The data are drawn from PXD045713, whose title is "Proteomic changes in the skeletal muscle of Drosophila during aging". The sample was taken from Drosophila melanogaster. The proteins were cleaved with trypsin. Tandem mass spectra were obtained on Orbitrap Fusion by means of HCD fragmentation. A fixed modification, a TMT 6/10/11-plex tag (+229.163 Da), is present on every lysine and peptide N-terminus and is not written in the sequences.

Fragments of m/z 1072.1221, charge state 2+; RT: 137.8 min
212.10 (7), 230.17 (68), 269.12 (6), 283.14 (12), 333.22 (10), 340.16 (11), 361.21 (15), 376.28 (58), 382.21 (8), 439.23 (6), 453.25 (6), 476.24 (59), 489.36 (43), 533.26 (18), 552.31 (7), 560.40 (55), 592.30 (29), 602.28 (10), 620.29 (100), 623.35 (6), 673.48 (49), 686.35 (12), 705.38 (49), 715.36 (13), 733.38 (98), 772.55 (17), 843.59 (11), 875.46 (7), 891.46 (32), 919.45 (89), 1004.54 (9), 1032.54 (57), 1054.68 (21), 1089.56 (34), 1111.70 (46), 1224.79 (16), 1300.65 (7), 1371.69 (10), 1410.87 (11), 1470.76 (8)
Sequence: MDGSIWLGPNAVLALK
Confidence: high
Mods: only the fixed ones | Calculated mass: 2142.2277 Da | Mass error: +0.9 ppm | Explained intensity: 96% | Source protein: L-2-hydroxyglutarate dehydrogenase, mitochondrial (L2HGDH, Q9VJ28) | Location: 307-322 | Taxon: Drosophila melanogaster | Observed mass: 2142.230 Da | Order not fixed by the main ion series: P9-N10
Peaks accounted for:
internal PN 212.10
tag ion 230.17
internal GPN 269.12
internal PNA 283.14
a1+ 333.22
internal GPNA 340.16
b1+ 361.21
y1+ 376.28
internal LGPN 382.21
b2+ 476.24
y2+ 489.36
b3+ 533.26
y3+ 560.40
a4+ 592.30
b4-H2O+ 602.28
b4+ 620.29
y4+ 673.48
a5+ 705.38
b5-H2O+ 715.36
b5+ 733.38
y5+ 772.55
y6+ 843.59
a6+ 891.46
b6+ 919.45
a7+ 1004.54
b7+ 1032.54
y8+ 1054.68
b8+ 1089.56
y9+ 1111.70
y10+ 1224.79
b10+ 1300.65
b11+ 1371.69
y11+ 1410.87
b12+ 1470.76